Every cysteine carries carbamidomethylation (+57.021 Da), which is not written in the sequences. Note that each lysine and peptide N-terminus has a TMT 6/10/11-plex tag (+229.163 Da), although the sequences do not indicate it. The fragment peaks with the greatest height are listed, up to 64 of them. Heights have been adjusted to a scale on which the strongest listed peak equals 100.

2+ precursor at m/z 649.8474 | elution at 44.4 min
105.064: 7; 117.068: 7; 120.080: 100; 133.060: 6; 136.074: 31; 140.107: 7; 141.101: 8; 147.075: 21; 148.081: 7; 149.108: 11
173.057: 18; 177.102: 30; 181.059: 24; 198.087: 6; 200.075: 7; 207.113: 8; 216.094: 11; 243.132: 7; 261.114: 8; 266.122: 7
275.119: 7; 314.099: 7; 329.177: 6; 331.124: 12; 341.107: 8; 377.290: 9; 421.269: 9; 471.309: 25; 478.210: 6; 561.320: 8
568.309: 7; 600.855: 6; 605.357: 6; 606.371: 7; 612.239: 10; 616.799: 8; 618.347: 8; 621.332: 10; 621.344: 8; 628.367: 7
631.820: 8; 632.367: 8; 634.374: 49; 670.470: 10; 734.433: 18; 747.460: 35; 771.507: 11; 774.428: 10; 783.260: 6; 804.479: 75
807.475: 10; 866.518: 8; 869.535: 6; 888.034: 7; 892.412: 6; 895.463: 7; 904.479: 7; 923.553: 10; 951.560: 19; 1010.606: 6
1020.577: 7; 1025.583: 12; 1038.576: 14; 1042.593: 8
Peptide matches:
* LQYIGFSQN (0.99)
Modifications: only the fixed ones | Calculated monoisotopic mass: 1297.6869 Da | Share of listed intensity explained: 46% | Bonds covered: 7 of 8 | Source protein: GIY-YIG domain-containing protein (HaLaN_21633, A0A699ZMN4) | Precursor neutral mass: 1297.680 Da | Stretches of unproven order: L1-Q2
Annotated peaks:
imm F	120.080
b5	804.479
b3	634.374
b4	747.460
imm Y	136.074
b2	471.309
b6	951.560
b7	1038.576
y3-17	331.124
a6	923.553
y2	261.114
b7-18	1020.577
a3	606.371
y1	133.060

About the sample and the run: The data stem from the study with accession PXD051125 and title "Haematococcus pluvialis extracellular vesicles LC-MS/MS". Conditions of this sample: organism: Haematococcus pluvialis; material: extracellular vesicles from culture medium; treatment: high light (350 µmol/m2/s) and sodium acetate (45 mM) stress; extract: exosome protein extraction kit, tryptic peptides; method: TMT labelling, HPLC fractionation, LC-MS/MS. Enzyme used for proteolysis: trypsin.